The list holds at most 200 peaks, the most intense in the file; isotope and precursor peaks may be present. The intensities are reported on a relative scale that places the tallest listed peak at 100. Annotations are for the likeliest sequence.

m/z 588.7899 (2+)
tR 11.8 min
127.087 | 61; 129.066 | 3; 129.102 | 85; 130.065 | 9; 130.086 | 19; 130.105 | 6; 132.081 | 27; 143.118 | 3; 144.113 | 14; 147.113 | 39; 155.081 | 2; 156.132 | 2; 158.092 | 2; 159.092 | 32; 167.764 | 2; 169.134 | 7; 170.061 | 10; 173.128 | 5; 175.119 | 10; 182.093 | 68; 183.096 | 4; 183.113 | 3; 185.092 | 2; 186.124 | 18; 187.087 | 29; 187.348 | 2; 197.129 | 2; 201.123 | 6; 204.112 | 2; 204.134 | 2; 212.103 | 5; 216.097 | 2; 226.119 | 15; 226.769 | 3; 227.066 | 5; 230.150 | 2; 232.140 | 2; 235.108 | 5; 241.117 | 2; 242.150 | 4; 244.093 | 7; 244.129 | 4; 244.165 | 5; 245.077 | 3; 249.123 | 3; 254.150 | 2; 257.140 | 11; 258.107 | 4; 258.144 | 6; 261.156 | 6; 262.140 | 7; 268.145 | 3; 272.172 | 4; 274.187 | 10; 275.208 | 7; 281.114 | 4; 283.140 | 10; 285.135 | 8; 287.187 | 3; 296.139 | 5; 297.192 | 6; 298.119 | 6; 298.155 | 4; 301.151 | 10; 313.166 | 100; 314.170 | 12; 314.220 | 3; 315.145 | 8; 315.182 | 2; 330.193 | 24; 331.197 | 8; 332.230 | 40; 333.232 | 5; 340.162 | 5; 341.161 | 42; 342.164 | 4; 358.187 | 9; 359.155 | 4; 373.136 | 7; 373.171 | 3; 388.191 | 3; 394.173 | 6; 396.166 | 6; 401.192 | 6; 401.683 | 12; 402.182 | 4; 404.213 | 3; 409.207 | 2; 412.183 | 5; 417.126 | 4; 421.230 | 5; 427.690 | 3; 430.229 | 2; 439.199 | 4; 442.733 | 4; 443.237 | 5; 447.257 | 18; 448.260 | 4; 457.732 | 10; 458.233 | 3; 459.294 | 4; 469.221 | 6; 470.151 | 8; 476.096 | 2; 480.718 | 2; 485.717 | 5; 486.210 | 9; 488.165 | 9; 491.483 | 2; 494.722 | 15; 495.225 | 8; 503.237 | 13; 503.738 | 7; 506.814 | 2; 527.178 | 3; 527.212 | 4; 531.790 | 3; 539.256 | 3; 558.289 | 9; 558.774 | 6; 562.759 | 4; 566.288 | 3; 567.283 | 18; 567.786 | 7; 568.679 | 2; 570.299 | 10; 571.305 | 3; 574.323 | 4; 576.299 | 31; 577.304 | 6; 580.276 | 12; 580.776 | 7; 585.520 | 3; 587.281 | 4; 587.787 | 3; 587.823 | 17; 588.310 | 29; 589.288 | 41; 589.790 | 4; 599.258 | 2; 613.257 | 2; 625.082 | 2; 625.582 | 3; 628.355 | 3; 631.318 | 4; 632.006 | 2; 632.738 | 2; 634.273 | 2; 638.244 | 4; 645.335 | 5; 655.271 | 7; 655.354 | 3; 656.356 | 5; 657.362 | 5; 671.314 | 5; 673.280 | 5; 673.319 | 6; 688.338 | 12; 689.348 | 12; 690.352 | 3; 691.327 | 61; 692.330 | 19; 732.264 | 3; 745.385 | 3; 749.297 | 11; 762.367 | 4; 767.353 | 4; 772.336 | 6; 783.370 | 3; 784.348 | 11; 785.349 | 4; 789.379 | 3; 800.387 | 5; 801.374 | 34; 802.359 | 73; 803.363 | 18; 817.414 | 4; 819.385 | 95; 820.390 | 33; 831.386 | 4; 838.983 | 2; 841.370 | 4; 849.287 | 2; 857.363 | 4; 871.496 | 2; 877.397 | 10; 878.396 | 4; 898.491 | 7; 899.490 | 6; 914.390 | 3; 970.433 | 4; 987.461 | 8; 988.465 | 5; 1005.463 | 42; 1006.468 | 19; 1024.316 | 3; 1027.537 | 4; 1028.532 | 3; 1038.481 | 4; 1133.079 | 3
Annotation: 147.113 is y1 +K, 275.208 is y2 +K, 332.230 is y3 +G, 447.257 is y4 +D, 576.299 is y5 +E, 691.327 is y6 +D, 819.385 is y7 +Q, 1005.463 is y8 +W, 503.237 is y8(2+), 358.187 is b2 +[+43.0058]-KW, 129.102 is y1-H2O, 130.086 is y1-NH3, 314.220 is y3-H2O, 430.229 is y4-NH3, 558.289 is y5-H2O, 673.319 is y6-H2O, 801.374 is y7-H2O, 802.359 is y7-NH3, 401.192 is y7-H2O(2+), 401.683 is y7-NH3(2+), 987.461 is y8-H2O, 494.722 is y8-NH3(2+), 341.161 is b2-NH3, 469.221 is b3-NH3, 144.113 is a1, 330.193 is a2, 580.276 is prec-NH3(2+), 186.124 is GK internal, 216.097 is QD-CO internal, 227.066 is DE-H2O internal, 244.093 is QD internal, 245.077 is DE internal, 301.151 is DGK internal, 315.145 is WQ internal, 373.136 is QDE internal, 417.126 is DEDG internal, 488.165 is QDED internal, 159.092 is immonium W, 130.105 is y1-H2O 13C, 331.197 is a2 13C, 333.232 is y3 13C, 342.164 is b2-NH3 13C, 402.182 is y7-NH3(2+) 13C, 448.260 is y4 13C, 495.225 is y8-NH3(2+) 13C, 503.738 is y8(2+) 13C, 577.304 is y5 13C, 580.776 is prec-NH3(2+) 13C, 692.330 is y6 13C, 803.363 is y7-NH3 13C, 820.390 is y7 13C, 988.465 is y8-H2O 13C, 1006.468 is y8 13C
Leading candidate: [+43.0058]-KWQDEDGKK (confidence 0.90)
Mods: carbamylation on the N-terminus | Chemical formula: C50H77N15O18 | Theoretical neutral mass: 1175.5571 Da | Organism: Homo sapiens | Measured neutral mass: 1175.565 Da | Stretches of unproven order: none

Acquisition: The sample was obtained from Homo sapiens. Experimental condition: clinical group: histologically normal; time: adult; material: monocytes; extract: basic reversed-phase peptide fractionation; method: basic reversed-phase fractionation, LTQ Orbitrap Elite; fraction: 07. Digestion of the proteins employed trypsin. How were the ions fragmented? By HCD.